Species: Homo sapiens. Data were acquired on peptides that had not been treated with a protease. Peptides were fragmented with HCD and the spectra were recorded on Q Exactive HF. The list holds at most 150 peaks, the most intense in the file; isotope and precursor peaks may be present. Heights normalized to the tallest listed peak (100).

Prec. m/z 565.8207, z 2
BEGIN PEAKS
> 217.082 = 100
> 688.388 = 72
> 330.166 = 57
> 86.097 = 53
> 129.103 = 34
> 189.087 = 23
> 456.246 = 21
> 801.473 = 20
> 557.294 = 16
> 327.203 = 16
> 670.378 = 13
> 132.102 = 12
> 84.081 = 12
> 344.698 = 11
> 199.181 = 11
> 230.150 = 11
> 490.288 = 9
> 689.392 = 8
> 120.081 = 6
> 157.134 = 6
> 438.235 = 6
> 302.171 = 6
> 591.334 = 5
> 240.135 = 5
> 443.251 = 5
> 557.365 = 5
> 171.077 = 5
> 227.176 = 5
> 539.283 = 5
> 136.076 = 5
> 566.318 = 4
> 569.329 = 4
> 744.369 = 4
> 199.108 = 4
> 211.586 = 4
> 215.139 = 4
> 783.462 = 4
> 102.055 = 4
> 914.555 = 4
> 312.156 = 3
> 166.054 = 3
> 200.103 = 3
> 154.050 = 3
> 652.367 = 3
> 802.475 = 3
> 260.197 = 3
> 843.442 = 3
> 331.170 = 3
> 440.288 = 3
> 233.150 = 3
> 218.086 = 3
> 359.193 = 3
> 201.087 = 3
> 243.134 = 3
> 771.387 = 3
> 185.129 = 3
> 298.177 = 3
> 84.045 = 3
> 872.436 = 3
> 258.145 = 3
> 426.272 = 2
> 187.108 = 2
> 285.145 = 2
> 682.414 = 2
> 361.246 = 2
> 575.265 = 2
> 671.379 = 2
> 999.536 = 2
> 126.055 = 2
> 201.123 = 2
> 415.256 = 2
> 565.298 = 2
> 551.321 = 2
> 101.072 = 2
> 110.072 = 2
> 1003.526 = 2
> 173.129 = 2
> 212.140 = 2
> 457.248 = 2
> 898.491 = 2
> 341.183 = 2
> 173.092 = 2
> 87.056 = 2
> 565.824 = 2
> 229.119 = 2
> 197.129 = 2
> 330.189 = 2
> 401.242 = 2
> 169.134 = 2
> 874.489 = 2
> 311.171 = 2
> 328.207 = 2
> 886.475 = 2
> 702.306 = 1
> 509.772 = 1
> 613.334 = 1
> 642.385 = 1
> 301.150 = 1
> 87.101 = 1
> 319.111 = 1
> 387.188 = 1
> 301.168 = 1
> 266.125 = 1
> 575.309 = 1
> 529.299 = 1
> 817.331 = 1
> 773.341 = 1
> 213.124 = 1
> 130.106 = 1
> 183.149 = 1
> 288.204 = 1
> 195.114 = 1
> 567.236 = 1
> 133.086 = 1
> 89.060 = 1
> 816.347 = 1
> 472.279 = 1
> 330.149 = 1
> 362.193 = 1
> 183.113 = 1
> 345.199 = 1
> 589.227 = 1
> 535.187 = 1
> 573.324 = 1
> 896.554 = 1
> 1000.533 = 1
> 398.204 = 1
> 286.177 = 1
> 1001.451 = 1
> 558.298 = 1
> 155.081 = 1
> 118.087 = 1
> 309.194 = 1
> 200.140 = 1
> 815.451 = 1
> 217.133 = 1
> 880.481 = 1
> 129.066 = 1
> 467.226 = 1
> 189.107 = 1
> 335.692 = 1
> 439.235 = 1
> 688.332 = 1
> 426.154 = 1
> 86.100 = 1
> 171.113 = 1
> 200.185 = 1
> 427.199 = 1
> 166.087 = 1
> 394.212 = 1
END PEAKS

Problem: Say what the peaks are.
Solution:
y1 132.102
y2 233.150
y3 362.193
y4 490.288
y5 591.334
y6 688.388
y6++ 344.698
y7 801.473
y7++ 401.242
y8 914.555
b2 217.082
b3 330.166
b4 443.251
b8 898.491
b9 999.536
y2-H2O 215.139
y4-H2O 472.279
y5-H2O 573.324
y6-H2O 670.378
y6-H2O++ 335.692
y7-H2O 783.462
y8-H2O 896.554
b3-H2O 312.156
b8-H2O 880.481
a2 189.087
a3 302.171
a4 415.256
prec++ 565.824
int. PT-CO 171.113
int. PT 199.108
int. IL-CO 199.181
int. TK-H2O 212.140
int. IL 227.176
int. TK 230.150
int. KE-H2O 240.135
int. EI 243.134
int. KE 258.145
int. PTK-H2O 309.194
int. PTK 327.203
int. TKE-H2O 341.183
int. TKE 359.193
int. LPTK 440.288
int. PTKE 456.246
int. PTKET 557.294
Imm-E-H2O 84.045
Imm-K-NH3 84.081
Imm-L/I 86.097
Imm-E 102.055
Imm-L/I isotope 87.101
int. IL-CO isotope 200.185
b2 isotope 218.086
int. PTK isotope 328.207
b3 isotope 331.170
y6++ isotope 345.199
int. PTKE isotope 457.248
int. PTKET isotope 558.298
y6-H2O isotope 671.379
y6 isotope 689.392
y7 isotope 802.475
b9 isotope 1000.533

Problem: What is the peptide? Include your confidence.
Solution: SEILPTKETL (prob. 99%)

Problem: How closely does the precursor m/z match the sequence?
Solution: Using the theoretical m/z of 565.8188, one obtains an error of +3.4 ppm.

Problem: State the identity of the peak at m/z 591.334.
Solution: The peak at m/z 591.334 is y5: the last 5 residues (TKETL), charge 1+.

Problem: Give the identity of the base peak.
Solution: The identity of the m/z 217.082 peak is b2: the first 2 residues (SE), charge 1+.

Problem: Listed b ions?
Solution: b2, b3, b4, b8 and b9.